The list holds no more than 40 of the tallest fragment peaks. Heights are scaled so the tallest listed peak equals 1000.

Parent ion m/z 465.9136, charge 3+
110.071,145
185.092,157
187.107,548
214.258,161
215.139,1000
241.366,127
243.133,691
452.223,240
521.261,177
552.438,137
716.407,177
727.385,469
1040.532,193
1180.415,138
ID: LEIPSEFKGGYR
P(correct): 90%
Mods: none
Elemental formula: C64H98N16O19
Calculated monoisotopic mass: 1394.7194 Da
Matched intensity: 67%
Order not fixed by the main ion series: L1-E2, P4-E6, F7-K8, G9-R12
Identified fragments: 452.223 (y4) | 727.385 (y6) | 1040.532 (y9) | 243.133 (b2) | 521.261 (b10-NH3(2+)) | 215.139 (a2) | 185.092 (internal-PS)

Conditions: Sample organism: Microbacterium sp. Experimental condition: strain: Viu2A. The proteins underwent trypsin digestion. Data acquired on Q Exactive HF.